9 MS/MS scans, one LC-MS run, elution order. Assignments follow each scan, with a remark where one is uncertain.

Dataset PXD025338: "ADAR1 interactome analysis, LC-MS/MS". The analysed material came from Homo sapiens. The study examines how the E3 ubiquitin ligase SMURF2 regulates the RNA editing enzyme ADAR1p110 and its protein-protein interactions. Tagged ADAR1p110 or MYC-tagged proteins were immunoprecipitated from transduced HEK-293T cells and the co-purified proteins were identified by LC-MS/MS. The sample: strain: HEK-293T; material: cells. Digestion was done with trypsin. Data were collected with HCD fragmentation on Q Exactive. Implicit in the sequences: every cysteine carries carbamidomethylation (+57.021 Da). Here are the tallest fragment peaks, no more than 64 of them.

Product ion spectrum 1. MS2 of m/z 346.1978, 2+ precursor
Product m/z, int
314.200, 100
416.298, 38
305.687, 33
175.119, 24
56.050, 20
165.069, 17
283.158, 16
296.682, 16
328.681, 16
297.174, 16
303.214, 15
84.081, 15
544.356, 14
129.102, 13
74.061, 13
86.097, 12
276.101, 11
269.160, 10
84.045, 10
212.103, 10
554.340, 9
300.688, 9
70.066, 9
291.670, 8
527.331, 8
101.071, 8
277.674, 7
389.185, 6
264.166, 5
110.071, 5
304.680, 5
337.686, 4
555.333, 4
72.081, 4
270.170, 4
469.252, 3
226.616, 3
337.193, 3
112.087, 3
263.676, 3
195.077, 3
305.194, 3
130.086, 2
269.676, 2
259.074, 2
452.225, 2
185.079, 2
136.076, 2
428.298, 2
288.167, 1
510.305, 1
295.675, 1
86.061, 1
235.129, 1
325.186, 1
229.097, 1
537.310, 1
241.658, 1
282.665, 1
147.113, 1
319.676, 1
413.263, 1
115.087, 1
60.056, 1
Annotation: -
Possible identities: none found

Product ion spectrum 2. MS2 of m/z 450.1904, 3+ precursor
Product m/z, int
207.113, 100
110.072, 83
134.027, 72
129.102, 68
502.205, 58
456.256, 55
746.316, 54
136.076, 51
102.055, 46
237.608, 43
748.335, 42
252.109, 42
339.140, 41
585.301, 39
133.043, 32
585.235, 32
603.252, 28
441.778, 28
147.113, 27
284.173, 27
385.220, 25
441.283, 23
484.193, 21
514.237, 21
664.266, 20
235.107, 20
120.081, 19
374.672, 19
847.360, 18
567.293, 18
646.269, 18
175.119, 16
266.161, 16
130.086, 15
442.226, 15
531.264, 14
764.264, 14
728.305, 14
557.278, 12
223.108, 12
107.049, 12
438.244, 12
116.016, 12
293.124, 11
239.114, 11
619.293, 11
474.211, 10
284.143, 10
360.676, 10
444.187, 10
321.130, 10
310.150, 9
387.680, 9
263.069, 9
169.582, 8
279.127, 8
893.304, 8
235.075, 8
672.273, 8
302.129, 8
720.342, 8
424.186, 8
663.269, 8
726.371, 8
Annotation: -
Possible identities: unknown

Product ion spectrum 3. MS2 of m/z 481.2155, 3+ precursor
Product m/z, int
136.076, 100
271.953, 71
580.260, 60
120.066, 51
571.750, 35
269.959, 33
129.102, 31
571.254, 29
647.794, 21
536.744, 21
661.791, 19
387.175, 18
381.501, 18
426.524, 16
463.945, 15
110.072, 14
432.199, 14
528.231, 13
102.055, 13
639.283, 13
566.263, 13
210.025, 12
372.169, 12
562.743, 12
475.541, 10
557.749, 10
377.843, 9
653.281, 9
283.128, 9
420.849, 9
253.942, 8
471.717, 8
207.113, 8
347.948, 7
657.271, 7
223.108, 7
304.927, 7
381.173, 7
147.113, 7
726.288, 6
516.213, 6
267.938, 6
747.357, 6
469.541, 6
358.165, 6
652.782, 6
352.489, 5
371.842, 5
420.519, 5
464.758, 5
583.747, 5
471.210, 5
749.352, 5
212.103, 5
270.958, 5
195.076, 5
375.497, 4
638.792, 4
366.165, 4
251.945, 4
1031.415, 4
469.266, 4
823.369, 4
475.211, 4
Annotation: -
Possible identities: none found

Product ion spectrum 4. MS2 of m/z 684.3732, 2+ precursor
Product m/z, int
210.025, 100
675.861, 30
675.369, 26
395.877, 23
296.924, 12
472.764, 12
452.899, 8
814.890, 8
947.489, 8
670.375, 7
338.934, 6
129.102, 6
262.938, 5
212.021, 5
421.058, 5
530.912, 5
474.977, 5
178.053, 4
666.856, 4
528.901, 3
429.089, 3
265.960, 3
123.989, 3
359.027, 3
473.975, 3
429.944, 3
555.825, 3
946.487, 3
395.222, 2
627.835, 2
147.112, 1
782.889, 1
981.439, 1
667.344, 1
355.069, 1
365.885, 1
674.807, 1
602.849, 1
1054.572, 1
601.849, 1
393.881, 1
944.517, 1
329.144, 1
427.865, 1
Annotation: -
Possible identities: unassigned

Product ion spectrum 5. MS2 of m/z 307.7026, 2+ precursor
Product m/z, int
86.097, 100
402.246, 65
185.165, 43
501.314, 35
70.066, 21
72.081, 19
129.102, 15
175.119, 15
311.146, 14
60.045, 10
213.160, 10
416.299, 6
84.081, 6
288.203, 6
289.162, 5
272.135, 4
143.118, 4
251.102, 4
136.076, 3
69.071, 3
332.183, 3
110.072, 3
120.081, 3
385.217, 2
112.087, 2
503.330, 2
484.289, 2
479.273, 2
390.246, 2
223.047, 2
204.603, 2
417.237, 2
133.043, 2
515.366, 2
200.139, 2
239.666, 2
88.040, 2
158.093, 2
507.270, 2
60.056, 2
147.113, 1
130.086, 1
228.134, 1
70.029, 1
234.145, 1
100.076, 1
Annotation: -
Possible identities: no reliable match

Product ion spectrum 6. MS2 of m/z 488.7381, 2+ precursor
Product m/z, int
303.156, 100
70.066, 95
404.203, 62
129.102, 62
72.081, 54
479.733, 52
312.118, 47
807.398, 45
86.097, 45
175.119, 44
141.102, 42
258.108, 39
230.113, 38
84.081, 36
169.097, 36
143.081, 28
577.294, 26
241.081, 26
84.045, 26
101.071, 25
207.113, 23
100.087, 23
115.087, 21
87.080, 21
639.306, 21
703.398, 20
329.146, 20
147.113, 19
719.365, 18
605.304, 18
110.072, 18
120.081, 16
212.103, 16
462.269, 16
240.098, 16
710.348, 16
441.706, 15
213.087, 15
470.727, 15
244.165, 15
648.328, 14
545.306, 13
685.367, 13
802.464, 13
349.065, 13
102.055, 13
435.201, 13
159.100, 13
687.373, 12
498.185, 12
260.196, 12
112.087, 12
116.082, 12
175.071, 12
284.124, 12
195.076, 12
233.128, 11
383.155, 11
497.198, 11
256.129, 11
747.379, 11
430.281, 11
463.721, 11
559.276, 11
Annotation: 147.113 [y1]; 260.196 [y2]; 648.328 [y5]; 719.365 [y6]; 258.108 [b2]; 329.146 [b3]; 129.102 [y1-18]; 240.098 [b2-18]; 241.081 [b2-17]; 312.118 [b3-17]; 101.071 [a1]; 230.113 [a2]; 479.733 [parent-18^2]; 84.045 [imm. E-18]; 84.081 [imm. K-17]; 86.097 [imm. L/I]; 102.055 [imm. E]
Possible identities:
1. QEAQMELK (25%)

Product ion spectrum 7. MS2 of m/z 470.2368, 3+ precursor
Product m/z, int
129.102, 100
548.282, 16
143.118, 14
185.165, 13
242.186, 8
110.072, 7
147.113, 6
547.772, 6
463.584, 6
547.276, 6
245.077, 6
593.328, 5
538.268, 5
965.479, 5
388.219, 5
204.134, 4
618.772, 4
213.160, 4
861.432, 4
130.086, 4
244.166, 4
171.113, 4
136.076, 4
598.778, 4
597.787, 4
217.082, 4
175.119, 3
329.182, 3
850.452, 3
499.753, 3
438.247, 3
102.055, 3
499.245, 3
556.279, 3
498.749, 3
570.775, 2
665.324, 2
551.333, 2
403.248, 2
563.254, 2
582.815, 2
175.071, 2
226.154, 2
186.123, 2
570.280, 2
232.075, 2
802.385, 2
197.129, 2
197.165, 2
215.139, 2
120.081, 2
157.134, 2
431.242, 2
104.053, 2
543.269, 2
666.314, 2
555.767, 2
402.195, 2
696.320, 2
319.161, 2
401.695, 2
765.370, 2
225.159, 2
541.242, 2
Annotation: 147.113 [y1]; 244.166 [y2]; 438.247 [y4]; 551.333 [y5]; 850.452 [y10]; 965.479 [y11]; 563.254 [y12^2]; 598.778 [y13^2]; 213.160 [b2]; 129.102 [y1-18]; 130.086 [y1-17]; 226.154 [y2-18]; 541.242 [b5-18]; 185.165 [a2]; 110.072 [imm. H]
Possible identities:
1. VIACDGGGGALGHPK (98%)
Bonds covered: 8 of 14 | Protein match: NADH dehydrogenase [ubiquinone] iron-sulfur protein 6, mitochondrial (NDUFS6, O75380) | Position in protein: 84-98

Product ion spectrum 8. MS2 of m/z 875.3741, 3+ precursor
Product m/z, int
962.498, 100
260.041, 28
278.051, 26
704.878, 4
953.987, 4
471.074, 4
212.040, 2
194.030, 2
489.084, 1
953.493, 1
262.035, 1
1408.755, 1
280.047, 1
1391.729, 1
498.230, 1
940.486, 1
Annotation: -
Possible identities: unknown

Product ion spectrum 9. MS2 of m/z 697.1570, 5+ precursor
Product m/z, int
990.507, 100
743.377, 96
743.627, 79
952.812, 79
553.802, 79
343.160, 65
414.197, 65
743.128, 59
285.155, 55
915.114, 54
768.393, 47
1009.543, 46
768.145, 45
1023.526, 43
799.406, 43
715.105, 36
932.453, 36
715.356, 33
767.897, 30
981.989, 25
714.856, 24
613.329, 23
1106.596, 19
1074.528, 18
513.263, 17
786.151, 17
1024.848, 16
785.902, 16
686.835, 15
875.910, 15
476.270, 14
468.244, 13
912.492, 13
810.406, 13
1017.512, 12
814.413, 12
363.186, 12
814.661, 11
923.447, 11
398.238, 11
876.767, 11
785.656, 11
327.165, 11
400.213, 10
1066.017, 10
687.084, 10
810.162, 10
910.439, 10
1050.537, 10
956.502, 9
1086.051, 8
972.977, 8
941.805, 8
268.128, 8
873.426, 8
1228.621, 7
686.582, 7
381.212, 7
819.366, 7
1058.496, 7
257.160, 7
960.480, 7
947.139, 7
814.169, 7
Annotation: 363.186 [y3]; 476.270 [y4]; 613.329 [y5]; 799.406 [y6]; 912.492 [y7]; 1009.543 [y8]; 1106.596 [y9]; 553.802 [y9^2]; 956.502 [y16^2]; 876.767 [y22^3]; 915.114 [y23^3]; 952.812 [y24^3]; 990.507 [y25^3]; 1023.526 [y26^3]; 343.160 [b3]; 414.197 [b4]; 513.263 [b5]; 285.155 [internal NAV]; 398.238 [internal INAV]
Possible identities:
1. DINAVLIDMERQGDVYRQGTTPPIWHLTDK (90%)
Bonds covered: 14 of 29 | Protein match: Double-stranded RNA-specific adenosine deaminase (ADAR, P55265) | Position in protein: 329-358